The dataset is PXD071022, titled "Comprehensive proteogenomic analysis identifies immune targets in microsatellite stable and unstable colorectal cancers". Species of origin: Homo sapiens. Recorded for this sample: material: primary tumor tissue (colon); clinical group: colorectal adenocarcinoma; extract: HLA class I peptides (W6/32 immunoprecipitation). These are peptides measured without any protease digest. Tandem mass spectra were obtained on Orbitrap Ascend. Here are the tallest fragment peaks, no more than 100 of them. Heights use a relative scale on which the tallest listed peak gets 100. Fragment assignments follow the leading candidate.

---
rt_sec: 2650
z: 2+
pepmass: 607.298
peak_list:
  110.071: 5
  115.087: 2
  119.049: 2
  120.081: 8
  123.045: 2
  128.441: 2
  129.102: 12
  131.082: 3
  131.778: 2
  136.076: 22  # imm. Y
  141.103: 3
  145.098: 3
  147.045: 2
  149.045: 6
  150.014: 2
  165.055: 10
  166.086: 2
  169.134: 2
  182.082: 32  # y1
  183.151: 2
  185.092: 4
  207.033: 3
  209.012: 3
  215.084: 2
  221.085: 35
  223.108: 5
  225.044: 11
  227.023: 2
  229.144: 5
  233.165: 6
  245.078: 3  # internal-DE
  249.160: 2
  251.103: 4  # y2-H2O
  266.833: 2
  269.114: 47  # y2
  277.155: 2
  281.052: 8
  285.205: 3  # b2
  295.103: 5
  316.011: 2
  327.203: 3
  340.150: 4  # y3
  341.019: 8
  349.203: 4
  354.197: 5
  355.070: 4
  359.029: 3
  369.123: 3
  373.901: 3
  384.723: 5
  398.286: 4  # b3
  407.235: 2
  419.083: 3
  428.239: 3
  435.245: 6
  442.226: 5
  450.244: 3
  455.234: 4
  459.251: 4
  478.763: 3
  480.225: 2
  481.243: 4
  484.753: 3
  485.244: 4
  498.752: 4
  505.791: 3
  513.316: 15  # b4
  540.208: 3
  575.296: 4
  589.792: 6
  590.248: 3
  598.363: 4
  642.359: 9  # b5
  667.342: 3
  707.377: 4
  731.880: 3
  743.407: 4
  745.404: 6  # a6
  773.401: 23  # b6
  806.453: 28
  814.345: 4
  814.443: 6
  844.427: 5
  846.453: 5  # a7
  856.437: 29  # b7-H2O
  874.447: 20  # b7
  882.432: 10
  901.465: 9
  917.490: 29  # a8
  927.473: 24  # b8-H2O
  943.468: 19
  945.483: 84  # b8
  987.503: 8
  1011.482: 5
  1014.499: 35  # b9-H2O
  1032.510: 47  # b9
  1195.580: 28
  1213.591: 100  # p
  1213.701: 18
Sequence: RKLDEMTASY, 0.99
Modified residues: none
Monoisotopic mass: 1212.5809 Da
Backbone bonds with an ion: 8 of 9
Source protein: IQ motif and SEC7 domain-containing protein 1 (IQSEC1, Q6DN90)
Residues: 291-300
Protein's organism: Homo sapiens
Neutral mass: 1212.581 Da